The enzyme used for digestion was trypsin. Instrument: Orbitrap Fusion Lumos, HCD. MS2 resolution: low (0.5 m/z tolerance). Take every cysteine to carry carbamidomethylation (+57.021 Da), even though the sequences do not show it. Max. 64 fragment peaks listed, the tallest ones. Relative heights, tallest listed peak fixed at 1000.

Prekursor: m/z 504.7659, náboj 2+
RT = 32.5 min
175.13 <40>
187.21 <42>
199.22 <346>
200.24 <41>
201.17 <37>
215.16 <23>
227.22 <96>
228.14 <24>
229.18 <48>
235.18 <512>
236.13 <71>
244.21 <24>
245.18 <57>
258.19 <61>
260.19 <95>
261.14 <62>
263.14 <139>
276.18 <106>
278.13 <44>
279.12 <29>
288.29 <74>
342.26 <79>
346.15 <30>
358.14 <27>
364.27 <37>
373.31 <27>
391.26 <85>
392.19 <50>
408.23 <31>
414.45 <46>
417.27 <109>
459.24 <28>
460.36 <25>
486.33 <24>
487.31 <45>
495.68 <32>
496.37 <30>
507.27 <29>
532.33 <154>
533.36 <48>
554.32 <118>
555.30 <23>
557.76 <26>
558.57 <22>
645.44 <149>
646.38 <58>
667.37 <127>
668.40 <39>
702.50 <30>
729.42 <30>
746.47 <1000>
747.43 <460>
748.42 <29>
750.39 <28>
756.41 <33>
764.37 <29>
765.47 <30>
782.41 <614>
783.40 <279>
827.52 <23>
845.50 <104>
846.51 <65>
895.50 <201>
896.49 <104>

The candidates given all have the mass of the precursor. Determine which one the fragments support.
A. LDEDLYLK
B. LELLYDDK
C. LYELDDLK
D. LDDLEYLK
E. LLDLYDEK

The answer is LLDLYDEK, option E. b and y ions with a match: 4 for A, 2 for B, 3 for C, 4 for D and 9 for E.

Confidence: very high
Peak annotations:
199.22  a2
227.22  b2
258.19  y2-H2O
276.18  y2
342.26  b3
373.31  y3-H2O
391.26  y3
554.32  y4
555.30  y4 isotope
667.37  y5
668.40  y5 isotope
764.37  y6-H2O
765.47  y6-NH3
782.41  y6
783.40  y6 isotope
895.50  y7
896.49  y7 isotope